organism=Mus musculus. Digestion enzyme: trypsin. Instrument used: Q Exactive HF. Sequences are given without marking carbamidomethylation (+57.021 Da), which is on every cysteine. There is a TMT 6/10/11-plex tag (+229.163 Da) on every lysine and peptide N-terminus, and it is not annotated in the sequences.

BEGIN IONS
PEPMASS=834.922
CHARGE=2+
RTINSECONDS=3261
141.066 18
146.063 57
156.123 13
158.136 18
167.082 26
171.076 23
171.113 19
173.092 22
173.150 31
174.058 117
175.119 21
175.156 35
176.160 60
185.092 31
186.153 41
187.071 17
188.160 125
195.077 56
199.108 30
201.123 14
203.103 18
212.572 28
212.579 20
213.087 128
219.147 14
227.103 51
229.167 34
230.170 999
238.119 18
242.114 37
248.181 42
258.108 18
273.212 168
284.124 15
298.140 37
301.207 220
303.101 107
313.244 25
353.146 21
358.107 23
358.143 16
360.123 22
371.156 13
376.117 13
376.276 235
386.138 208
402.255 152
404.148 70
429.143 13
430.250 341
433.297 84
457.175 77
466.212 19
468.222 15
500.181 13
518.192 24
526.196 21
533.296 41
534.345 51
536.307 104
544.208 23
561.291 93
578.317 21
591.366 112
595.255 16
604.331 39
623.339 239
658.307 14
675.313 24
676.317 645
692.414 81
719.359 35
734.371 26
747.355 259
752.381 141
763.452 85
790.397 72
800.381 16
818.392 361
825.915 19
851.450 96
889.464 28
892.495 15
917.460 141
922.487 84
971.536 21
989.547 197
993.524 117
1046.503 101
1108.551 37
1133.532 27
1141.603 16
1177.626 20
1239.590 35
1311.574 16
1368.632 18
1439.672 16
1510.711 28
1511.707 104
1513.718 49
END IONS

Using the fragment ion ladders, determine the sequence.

With m/z 834.922 and charge 2+, the precursor has a neutral mass of 1667.829 Da.

The y-ion series, read from the C-terminus, with a start of 19.018 (water plus a proton):
y1 376.276: +357.258 = K(+229.16)
y2 536.307: +160.031 = C(+57.02)
y3 623.339: +87.032 = S
y4 752.381: +129.042 = E
y5 851.450: +99.069 = V
y6 922.487: +71.037 = A
y7 993.524: +71.037 = A
y8 1108.551: +115.027 = D
y9 1239.590: +131.039 = M
y10 1368.632: +129.042 = E
Step from the final y ion to the whole peptide (MH+): 300.20 = A with the terminal +229.16

Take a proton (1.007) as the start and read the b series from the N-terminus:
b1 301.207: +300.200 = A with the terminal +229.16
b2 430.250: +129.043 = E
b3 561.291: +131.041 = M
b4 676.317: +115.026 = D
b5 747.355: +71.038 = A
b6 818.392: +71.037 = A
b7 917.460: +99.068 = V
b8 1046.503: +129.043 = E
b9 1133.532: +87.029 = S
Gap from the last b ion to MH+ - H2O: 517.29 = possibly C(+57.02) + K(+229.16) (order not shown)

The matching sequence is AEMDAAVESCK, which has a calculated mass of 1667.826 Da.

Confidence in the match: secure
Peak annotations: 376.28 = y1; 536.31 = y2; 623.34 = y3; 752.38 = y4; 851.45 = y5; 922.49 = y6; 993.52 = y7; 1108.55 = y8; 1239.59 = y9; 1368.63 = y10; 301.21 = b1; 430.25 = b2; 561.29 = b3; 676.32 = b4; 747.36 = b5; 818.39 = b6; 917.46 = b7; 1046.50 = b8; 1133.53 = b9; 734.37 = y4-H2O; 658.31 = b4-H2O; 800.38 = b6-H2O; 273.21 = a1; 402.26 = a2; 533.30 = a3; 719.36 = a5; 790.40 = a6; 889.46 = a7; 825.92 = parent-H2O^2; 171.11 = internal AV; 187.07 = internal DA; 258.11 = internal DAA; 358.11 = internal EMD-H2O; 376.12 = internal EMD; 230.17 = cleaved tag